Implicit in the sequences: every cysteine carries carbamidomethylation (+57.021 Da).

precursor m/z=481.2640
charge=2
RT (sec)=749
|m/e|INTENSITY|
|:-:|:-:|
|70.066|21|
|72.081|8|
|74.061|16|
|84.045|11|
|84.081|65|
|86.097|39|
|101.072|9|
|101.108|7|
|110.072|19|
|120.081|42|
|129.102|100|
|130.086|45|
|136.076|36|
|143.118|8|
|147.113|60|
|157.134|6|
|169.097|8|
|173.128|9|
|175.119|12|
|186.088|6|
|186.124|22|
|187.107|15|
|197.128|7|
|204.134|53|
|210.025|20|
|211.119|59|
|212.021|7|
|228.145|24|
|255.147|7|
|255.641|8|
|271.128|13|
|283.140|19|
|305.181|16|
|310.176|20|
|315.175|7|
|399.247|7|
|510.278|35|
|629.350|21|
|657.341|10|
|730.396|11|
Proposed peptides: {"ARPGQFTGK": "99%"}
PTMs: none
Formula: C42H68N14O12
Calculated monoisotopic mass: 960.5141 Da
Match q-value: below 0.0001
Taxon: Mus musculus
Order taken from the database: A1-R2, P3-Q5
Peak identities:
m/z 70.07: P immonium
m/z 74.06: T immonium
m/z 84.05: Q-NH3 immonium
m/z 84.08: K-NH3 immonium
m/z 101.07: Q immonium
m/z 101.11: K immonium
m/z 120.08: F immonium
m/z 129.10: y1-H2O
m/z 130.09: y1-NH3
m/z 147.11: y1
m/z 186.09: int. GQ
m/z 186.12: y2-H2O
m/z 187.11: y2-NH3
m/z 204.13: y2
m/z 211.12: b2-NH3
m/z 228.15: b2
m/z 255.64: b5^2
m/z 283.14: int. PGQ
m/z 305.18: y3
m/z 510.28: b5
m/z 629.35: a6
m/z 657.34: b6

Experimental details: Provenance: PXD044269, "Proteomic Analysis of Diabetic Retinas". The sample was taken from Mus musculus. Recorded for this sample: strain: C57BL/6J; material: retina; extract: global proteome (no glycan enrichment). Digestion of the proteins employed trypsin. Instrument: LTQ Orbitrap Velos; fragmentation: HCD.